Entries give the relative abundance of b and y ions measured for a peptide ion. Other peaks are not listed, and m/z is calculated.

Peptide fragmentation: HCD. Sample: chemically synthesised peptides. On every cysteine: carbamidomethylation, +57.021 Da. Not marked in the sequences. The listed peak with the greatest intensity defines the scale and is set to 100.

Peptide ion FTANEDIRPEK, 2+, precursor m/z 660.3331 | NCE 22
147.11 12 y1
249.12 35 b2
373.21 39 y3
434.20 13 b4
500.76 17 y8++
529.31 33 y4
536.28 100 y9++
563.25 15 b5
586.80 56 y10++
642.39 81 y5
678.27 53 b6
757.42 34 y6
791.36 8 b7
886.46 26 y7
947.46 36 b8
1000.51 34 y8
1071.54 46 y9
1172.59 4 y10
1173.55 10 b10

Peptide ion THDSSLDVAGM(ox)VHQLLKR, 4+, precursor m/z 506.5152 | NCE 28
175.12 7 y1
239.11 3 b2
303.21 2 y2
321.15 2 b6++
354.14 2 b3
366.55 3 y9+++
378.66 10 b7++
390.23 8 y10+++
397.75 4 y6++
416.30 1 y3
423.25 6 y11+++
428.20 6 b8++
441.17 1 b4
447.29 4 y7++
461.59 2 y12+++
520.81 3 y8++
528.20 14 b5
528.30 2 y14+++
529.38 2 y4
549.32 67 y9++
584.83 100 y10++
634.37 23 y11++
641.29 9 b6
657.44 3 y5
691.88 26 y12++
756.32 48 b7
794.50 4 y6
855.38 9 b8

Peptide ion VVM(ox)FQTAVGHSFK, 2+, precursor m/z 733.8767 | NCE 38
147.11 100 y1
199.14 75 b2
294.18 13 y2
346.18 67 b3
381.21 21 y3
487.76 12 y9++
518.27 28 y4
575.29 54 y5
745.40 32 y7
793.39 14 b7
846.45 43 y8
974.51 12 y9
1121.57 25 y10

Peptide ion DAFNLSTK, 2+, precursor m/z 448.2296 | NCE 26
147.11 8 y1
187.07 50 b2
248.16 13 y2
281.66 1 y5++
334.14 5 b3
335.19 30 y3
355.20 19 y6++
390.72 3 y7++
448.18 2 b4
448.28 29 y4
561.27 2 b5
562.32 61 y5
648.30 1 b6
709.39 100 y6
780.43 2 y7

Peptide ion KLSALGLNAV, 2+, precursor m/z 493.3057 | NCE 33
118.09 59 y1
189.12 49 y2
242.19 8 b2
285.68 3 b6++
303.17 9 y3
329.22 7 b3
342.23 4 b7++
400.26 12 b4
434.77 15 b9++
513.34 36 b5
570.36 92 b6
683.45 85 b7
797.49 100 b8
868.53 36 b9

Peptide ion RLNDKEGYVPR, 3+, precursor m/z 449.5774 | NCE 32
136.59 1 y2++
175.12 8 y1
186.12 1 y3++
267.66 1 y4++
270.19 6 b2
272.17 35 y2
314.18 2 b5++
360.69 3 y6++
371.24 18 y3
378.70 27 b6++
384.24 16 b3
407.21 7 b7++
424.73 3 y7++
488.75 2 b8++
499.26 65 b4
534.30 18 y4
538.28 1 b9++
539.27 1 y9++
586.81 1 b10++
591.32 100 y5
595.81 1 y10++
627.36 22 b5
720.37 44 y6
756.40 2 b6
813.42 1 b7
848.46 1 y7
963.49 1 y8
976.48 1 b8
1077.53 1 y9
1190.62 1 y10

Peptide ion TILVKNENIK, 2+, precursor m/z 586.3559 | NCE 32
147.11 19 y1
215.14 100 b2
260.20 6 y2
328.22 45 b3
373.21 15 y6++
374.24 8 y3
422.75 13 y7++
427.29 5 b4
456.76 1 b8++
479.29 70 y8++
503.28 6 y4
513.30 1 b9++
535.83 11 y9++
555.39 1 b5
617.33 31 y5
669.43 1 b6
745.42 56 y6
798.47 3 b7
844.49 44 y7
912.51 6 b8
957.57 60 y8
1025.60 2 b9
1070.66 1 y9

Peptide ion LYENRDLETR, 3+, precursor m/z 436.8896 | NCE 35
175.12 21 y1
276.17 34 y2
395.21 2 y6++
396.19 2 b6++
405.21 6 y3
452.24 26 y7++
452.73 12 b7++
516.76 59 y8++
517.25 31 b8++
518.29 11 y4
598.29 100 y9++
633.32 7 y5
791.37 2 b6

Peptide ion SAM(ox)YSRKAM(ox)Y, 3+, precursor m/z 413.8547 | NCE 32
159.08 100 b2
182.08 69 y1
329.12 35 y2
386.19 41 y6++
467.73 85 y7++
541.24 91 y8++
576.76 34 y9++
771.38 93 y6
934.45 56 y7

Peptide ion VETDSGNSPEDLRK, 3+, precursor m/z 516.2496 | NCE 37
147.11 30 y1
229.12 47 b2
303.21 8 y2
379.21 27 y6++
416.30 60 y3
422.73 12 y7++
508.26 6 y9++
531.32 21 y4
551.78 18 y10++
609.29 8 y11++
659.82 12 y12++
660.37 17 y5
757.42 100 y6
844.45 33 y7
958.50 14 y8
1015.52 16 y9
1102.55 10 y10

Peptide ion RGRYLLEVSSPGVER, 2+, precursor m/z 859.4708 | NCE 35
175.12 100 y1
214.13 5 b2
304.16 5 y2
370.23 5 b3
444.76 5 b7++
557.30 16 y5
581.32 3 b10++
644.34 6 y6
658.36 12 b12++
707.89 5 b13++
731.37 7 y7
752.91 22 y13++
772.41 31 b14++
781.42 100 y14++
830.44 46 y8
888.51 8 b7
959.48 9 y9
987.57 2 b8
1072.56 11 y10
1185.65 7 y11
1348.71 17 y12
1414.78 3 b13
1543.82 17 b14
1561.83 4 y14

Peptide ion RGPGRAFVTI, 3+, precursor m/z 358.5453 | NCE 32
132.10 58 y1
214.13 6 b2
233.15 13 y2
262.66 29 b5++
298.17 32 b6++
368.20 6 b4
371.71 100 b7++
421.24 31 b8++
471.77 8 b9++
479.29 1 y4
524.31 1 b5
550.32 8 y5
595.34 2 b6
742.41 11 b7
841.48 1 b8

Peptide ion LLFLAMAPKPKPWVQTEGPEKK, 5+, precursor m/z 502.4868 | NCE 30
147.11 16 y1
227.18 39 b2
251.16 7 y4++
275.21 10 y2
279.67 7 y5++
374.24 3 b3
394.71 4 y7++
501.30 3 y4
558.32 16 y5
574.34 3 b15+++
583.66 13 y15+++
607.34 23 y16+++
649.84 13 y11++
651.02 25 y17+++
674.70 100 y18+++
687.37 8 y6
712.39 47 y19+++
761.42 13 y20+++
762.41 25 y13++
788.41 15 y7
874.99 21 y15++
910.51 6 y16++
916.47 8 y8
976.03 5 y17++
1011.55 4 y18++
1015.54 5 y9